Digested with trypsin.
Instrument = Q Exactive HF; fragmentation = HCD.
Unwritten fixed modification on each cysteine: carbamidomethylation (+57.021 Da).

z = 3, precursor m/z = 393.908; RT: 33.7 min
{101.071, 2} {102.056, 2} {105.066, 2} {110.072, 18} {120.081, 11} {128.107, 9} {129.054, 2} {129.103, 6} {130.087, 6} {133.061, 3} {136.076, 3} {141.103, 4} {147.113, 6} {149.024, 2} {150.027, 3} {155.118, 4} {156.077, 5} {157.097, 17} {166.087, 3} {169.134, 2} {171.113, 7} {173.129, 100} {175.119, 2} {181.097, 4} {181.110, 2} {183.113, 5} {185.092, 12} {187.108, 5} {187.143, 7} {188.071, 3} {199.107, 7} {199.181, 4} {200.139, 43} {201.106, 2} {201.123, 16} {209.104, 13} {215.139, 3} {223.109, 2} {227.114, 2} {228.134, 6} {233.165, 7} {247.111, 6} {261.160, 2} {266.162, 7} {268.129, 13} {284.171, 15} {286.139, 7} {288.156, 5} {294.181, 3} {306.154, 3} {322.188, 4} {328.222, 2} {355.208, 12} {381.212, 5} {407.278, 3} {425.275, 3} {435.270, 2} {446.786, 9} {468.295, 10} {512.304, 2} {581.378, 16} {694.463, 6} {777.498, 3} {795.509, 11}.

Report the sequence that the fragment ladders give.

A neutral mass of 1178.702 Da follows from the precursor at m/z 393.908 with charge 3+.

For the y series, read from the C-terminus and start from water plus a proton (19.018):
y1 147.113: +128.095 = K
y2 284.171: +137.058 = H
y3 355.208: +71.037 = A
y4 468.295: +113.087 = L/I
y5 581.378: +113.083 = L/I
y6 694.463: +113.085 = L/I
y7 795.509: +101.046 = T
Delta mass, final y ion to intact peptide (MH+): 384.20 = an unread stretch

The b series goes from the N-terminus, and its starting value is a proton (1.007):
b2 201.123: +200.116 = perhaps L/I + S, or T + V (order unknown)
b3 288.156: +87.033 = S

Between the cleavages of b 288.156 and y 795.509, by the precursor mass: 97.05 = P

The steps fix [200.116]SPTLLLAHK, where a mass stands for residues that they leave open. Read L as L or I.

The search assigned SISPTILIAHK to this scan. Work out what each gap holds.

SI weighs 200.116, for the gap of 200.116.
Whole peptide: calculated 1178.702 Da, measured 1178.702.

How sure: near certain
Ion assignments:
147.113,y1
284.171,y2
355.208,y3
468.295,y4
581.378,y5
694.463,y6
795.509,y7
446.786,y8^2
201.123,b2
288.156,b3
129.103,y1-H2O
130.087,y1-NH3
266.162,y2-H2O
777.498,y7-H2O
183.113,b2-H2O
173.129,a2
157.097,int(SP-CO)
171.113,int(PT-CO)
181.097,int(PT-H2O)
181.110,int(AH-CO)
185.092,int(SP)
187.143,int(TI-CO)
199.107,int(PT)
209.104,int(AH)
215.139,int(TI)
268.129,int(SPT-H2O)
286.139,int(SPT)
322.188,int(IAH)
328.222,int(TIL)
425.275,int(PTIL)
435.270,int(LIAH)
110.072,imm H